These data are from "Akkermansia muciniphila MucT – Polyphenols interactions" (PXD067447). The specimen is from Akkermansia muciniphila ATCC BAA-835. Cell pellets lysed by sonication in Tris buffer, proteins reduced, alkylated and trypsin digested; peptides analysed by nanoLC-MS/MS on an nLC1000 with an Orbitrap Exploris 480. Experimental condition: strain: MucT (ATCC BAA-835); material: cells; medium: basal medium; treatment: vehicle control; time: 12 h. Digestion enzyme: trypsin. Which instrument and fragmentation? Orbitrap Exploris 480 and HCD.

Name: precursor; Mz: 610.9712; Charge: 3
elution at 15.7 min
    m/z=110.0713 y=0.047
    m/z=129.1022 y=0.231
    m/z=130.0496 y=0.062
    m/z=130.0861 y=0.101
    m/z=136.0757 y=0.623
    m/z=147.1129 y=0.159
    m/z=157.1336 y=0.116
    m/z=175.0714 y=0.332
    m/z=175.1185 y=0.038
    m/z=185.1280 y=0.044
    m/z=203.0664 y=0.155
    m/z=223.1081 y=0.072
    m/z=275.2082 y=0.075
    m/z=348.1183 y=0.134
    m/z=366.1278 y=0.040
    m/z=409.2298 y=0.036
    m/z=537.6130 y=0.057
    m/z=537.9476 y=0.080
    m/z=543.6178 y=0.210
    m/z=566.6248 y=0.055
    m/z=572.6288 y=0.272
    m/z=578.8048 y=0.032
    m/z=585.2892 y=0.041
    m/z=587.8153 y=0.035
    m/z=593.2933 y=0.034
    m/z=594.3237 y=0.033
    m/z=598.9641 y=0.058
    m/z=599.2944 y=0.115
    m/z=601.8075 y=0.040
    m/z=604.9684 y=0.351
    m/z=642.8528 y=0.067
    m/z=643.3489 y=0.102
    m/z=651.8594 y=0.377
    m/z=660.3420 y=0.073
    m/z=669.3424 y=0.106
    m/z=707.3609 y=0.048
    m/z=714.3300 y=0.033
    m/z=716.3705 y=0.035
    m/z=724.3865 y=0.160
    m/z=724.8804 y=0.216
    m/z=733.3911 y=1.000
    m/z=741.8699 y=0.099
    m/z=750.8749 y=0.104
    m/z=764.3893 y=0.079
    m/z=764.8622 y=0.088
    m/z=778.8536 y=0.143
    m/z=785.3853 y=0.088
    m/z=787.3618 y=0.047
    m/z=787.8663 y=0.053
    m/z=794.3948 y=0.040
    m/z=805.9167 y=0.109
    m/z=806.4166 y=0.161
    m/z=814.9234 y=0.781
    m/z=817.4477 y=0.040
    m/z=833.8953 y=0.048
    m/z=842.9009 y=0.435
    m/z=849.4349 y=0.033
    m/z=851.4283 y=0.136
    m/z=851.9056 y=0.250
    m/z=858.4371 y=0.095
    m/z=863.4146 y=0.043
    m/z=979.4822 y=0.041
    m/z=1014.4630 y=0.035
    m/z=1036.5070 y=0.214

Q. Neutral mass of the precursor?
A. The calculation (m/z − 1.00728) × 3 returns 1829.892 Da.

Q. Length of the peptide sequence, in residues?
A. Number of residues: 14.

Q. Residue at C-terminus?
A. Lysine [K].

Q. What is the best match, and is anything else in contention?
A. {"DSYYSRLEQEREKK": "99%"}

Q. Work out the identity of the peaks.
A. y1-H2O+ = 129.1022, y1-NH3+ = 130.0861, Imm-Y = 136.0757, y1+ = 147.1129, a2+ = 175.0714, b2+ = 203.0664, y2+ = 275.2082, b3-H2O+ = 348.1183, b3+ = 366.1278, y6++ = 409.2298, y12+++ = 543.6178, y13+++ = 572.6288, precursor-H2O+++ = 604.9684, y10-H2O++ = 642.8528, y10-NH3++ = 643.3489, y10++ = 651.8594, b11++ = 714.3300, y11-H2O++ = 724.3865, y11-NH3++ = 724.8804, y11++ = 733.3911, b12++ = 778.8536, y12-H2O++ = 805.9167, y12-NH3++ = 806.4166, y12++ = 814.9234, y6+ = 817.4477, b13-H2O++ = 833.8953, b13++ = 842.9009, y13-H2O++ = 849.4349, y13++ = 858.4371
Apparently also in the isolation window: ALGGASGGYVSGPK (2+, m/z 610.82): b2+ = 185.1280, y8+ = 764.3893, y9+ = 851.4283, y11+ = 979.4822, y12+ = 1036.5070